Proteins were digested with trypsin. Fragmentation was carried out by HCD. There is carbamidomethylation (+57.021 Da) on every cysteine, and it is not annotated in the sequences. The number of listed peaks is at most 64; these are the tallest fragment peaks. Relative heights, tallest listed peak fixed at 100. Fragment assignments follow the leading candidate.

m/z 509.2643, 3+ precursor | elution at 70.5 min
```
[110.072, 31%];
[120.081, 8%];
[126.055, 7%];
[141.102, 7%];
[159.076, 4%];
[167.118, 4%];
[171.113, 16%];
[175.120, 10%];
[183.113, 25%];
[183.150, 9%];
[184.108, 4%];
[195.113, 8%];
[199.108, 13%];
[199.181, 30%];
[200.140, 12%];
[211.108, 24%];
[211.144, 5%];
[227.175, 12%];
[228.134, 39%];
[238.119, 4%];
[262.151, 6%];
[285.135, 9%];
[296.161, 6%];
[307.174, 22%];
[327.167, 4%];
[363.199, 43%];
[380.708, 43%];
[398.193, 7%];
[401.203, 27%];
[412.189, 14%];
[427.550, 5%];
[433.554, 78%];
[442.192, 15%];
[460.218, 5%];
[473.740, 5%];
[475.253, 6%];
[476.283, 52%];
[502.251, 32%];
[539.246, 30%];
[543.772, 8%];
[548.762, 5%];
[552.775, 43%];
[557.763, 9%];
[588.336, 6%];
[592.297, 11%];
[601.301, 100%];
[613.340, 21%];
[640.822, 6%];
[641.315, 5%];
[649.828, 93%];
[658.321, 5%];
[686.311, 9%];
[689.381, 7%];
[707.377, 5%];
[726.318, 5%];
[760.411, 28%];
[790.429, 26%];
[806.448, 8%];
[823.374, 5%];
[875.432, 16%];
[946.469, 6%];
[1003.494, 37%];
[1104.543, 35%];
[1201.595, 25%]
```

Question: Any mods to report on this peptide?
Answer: No, there is none to report.

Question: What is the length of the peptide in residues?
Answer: 14 residues in total.

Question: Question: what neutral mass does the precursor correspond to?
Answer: From (m/z − 1.00728) × 3 we get 1524.771 Da.

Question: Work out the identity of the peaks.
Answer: 175.120 y1, 262.151 y2, 363.199 y3, 476.283 y4, 613.340 y5, 307.174 y5(2+), 760.411 y6, 380.708 y6(2+), 875.432 y7, 946.469 y8, 473.740 y8(2+), 1003.494 y9, 502.251 y9(2+), 1104.543 y10, 552.775 y10(2+), 1201.595 y11, 601.301 y11(2+), 401.203 y11(3+), 649.828 y12(2+), 433.554 y12(3+), 228.134 b2, 543.772 y10-18(2+), 592.297 y11-18(2+), 640.822 y12-18(2+), 641.315 y12-17(2+), 211.108 b2-17, 200.140 a2, 159.076 int. TG, 167.118 int. PP-28, 171.113 int. PT-28, 195.113 int. PP, 199.108 int. PT, 285.135 int. FH, 296.161 int. PPT, 327.167 int. PTGA, 442.192 int. PTGAD, 539.246 int. PPTGAD, 110.072 Imm-H, 120.081 Imm-F

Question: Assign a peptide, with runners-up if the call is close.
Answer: INPPTGADFHITSR
Conf.: 99%
Other possibilities: n/a